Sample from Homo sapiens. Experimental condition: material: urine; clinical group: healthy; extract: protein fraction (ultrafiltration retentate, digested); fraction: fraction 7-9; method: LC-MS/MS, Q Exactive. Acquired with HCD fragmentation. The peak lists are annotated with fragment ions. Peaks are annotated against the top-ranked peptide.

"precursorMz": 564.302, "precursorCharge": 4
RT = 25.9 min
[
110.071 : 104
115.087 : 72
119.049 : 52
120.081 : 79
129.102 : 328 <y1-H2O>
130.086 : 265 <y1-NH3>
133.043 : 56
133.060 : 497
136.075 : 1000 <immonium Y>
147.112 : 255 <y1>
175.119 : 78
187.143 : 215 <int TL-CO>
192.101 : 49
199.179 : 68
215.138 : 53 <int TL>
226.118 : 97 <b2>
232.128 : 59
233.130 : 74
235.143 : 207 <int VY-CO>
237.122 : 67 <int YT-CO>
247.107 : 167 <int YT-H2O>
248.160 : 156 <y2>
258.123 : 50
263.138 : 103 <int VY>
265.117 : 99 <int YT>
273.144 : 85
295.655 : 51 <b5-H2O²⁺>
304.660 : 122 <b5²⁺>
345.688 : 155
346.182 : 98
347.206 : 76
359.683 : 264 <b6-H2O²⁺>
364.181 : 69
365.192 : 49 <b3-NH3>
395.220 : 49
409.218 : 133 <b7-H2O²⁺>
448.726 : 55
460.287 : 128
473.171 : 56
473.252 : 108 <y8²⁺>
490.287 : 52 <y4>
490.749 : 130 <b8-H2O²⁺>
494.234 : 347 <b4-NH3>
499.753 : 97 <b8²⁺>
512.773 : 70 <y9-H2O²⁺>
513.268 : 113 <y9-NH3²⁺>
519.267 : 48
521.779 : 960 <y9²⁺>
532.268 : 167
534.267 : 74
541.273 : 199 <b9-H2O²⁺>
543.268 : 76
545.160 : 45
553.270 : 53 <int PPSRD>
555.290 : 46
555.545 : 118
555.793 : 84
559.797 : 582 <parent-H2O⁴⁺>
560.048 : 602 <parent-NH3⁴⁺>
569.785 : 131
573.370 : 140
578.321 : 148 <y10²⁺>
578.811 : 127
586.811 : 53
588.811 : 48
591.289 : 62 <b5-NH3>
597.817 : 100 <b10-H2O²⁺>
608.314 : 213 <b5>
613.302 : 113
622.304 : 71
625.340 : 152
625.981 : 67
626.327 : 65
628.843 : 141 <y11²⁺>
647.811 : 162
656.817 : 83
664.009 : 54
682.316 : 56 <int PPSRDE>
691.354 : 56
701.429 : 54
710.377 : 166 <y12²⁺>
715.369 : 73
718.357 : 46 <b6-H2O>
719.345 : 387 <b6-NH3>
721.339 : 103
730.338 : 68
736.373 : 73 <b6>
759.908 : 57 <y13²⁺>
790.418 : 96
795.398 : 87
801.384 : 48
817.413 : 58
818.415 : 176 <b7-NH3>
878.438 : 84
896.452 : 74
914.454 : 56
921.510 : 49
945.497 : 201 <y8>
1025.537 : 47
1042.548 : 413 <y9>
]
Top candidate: QPREPQVYTLPPSRDELTK, 99%
PTMs: none
Formula: C99H160N28O32
Theoretical neutral mass: 2253.1753 Da